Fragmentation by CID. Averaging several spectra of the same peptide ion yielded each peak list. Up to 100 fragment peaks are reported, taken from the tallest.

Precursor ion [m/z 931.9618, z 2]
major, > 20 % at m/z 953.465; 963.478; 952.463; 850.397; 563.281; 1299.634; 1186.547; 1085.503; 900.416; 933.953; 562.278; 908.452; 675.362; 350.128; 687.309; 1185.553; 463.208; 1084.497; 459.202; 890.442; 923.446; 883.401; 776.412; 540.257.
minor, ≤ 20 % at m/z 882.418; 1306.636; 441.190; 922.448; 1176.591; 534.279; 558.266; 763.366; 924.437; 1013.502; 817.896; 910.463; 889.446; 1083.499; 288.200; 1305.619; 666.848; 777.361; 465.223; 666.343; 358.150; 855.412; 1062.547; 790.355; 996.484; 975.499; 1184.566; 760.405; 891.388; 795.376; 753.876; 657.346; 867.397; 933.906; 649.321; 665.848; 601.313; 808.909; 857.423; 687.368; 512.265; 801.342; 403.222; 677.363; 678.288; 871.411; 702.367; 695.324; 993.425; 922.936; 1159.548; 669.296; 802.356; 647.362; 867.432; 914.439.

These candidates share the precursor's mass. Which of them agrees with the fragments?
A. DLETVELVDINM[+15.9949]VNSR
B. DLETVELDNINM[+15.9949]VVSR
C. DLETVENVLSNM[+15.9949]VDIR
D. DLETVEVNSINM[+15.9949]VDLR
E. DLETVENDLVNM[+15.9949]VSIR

C, which is DLETVENVLSNM[+15.9949]VDIR. How many b and y ions does each candidate match? 7 for A, 7 for B, 17 for C, 13 for D and 10 for E.

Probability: 99%
Peak annotations:
288.20	y2
358.15	b3
403.22	y3
441.19	b4-H2O
459.20	b4
540.26	b5-H2O
558.27	b5
649.32	y5
669.30	b6-H2O
687.31	b6
763.37	y6
801.34	b7
802.36	b7 13C
817.90	y14(2+)
850.40	y7
882.42	b8-H2O
883.40	b8-NH3
900.42	b8
922.94	precursor-H2O(2+)
923.45	precursor-NH3(2+)
963.48	y8
996.48	b9-NH3
1013.50	b9
1062.55	y9
1083.50	b10-NH3
1159.55	y10-NH3
1176.59	y10
1305.62	y11
1306.64	y11 13C